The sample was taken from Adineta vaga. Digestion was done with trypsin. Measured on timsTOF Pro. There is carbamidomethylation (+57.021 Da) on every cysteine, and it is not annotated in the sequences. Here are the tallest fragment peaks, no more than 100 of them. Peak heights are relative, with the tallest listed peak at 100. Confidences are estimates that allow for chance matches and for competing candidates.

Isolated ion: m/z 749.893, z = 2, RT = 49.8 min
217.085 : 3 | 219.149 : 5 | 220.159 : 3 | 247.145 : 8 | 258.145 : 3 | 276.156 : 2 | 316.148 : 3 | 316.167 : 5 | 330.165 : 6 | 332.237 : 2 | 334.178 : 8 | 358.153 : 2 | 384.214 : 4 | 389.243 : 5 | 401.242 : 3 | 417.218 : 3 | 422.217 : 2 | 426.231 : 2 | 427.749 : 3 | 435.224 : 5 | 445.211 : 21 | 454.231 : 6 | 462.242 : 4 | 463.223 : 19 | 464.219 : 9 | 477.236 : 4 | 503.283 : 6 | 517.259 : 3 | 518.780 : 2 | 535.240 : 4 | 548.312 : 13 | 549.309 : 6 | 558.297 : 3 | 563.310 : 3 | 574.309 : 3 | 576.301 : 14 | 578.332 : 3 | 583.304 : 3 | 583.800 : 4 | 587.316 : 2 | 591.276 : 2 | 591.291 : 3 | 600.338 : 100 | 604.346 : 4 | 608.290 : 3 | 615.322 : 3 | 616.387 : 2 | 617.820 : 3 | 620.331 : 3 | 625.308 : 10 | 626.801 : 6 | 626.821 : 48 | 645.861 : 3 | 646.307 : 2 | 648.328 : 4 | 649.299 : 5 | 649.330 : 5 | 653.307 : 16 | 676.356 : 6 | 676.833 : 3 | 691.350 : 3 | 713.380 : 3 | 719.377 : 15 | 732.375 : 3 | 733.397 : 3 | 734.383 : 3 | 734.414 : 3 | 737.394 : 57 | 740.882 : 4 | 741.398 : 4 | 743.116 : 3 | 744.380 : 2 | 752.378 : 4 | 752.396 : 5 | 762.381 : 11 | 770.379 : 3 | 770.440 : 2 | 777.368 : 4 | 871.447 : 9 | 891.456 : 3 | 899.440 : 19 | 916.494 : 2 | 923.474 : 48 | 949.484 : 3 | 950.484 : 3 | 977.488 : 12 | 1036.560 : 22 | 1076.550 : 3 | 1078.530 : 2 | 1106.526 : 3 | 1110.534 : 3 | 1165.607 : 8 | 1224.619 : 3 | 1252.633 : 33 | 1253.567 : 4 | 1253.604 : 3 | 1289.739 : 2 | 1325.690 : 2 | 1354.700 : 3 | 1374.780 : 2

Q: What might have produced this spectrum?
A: {"FVSEIWHPNIEK": "99%"}

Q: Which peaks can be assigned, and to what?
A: 219.149 is a2, 247.145 is b2, 258.145 is y2-H2O, 276.156 is y2, 316.148 is int(VSE), 316.167 is b3-H2O, 330.165 is int(SEI), 334.178 is b3, 389.243 is y3, 435.224 is a4, 445.211 is b4-H2O, 454.231 is int(PNIE), 462.242 is y7^2+, 463.223 is b4, 503.283 is y4, 518.780 is y8^2+, 535.240 is int(WHPN), 548.312 is a5, 558.297 is b5-H2O, 574.309 is y9-H2O^2+, 576.301 is b5, 583.304 is y9^2+, 583.800 is y9^2+ isotope, 600.338 is y5, 617.820 is y10-H2O^2+, 626.821 is y10^2+, 676.356 is y11^2+, 676.833 is b11^2+, 719.377 is y6-H2O, 734.383 is a6, 737.394 is y6, 740.882 is prec-H2O^2+, 744.380 is b6-H2O, 762.381 is b6, 871.447 is a7, 899.440 is b7, 923.474 is y7, 1036.560 is y8, 1110.534 is b9, 1165.607 is y9, 1252.633 is y10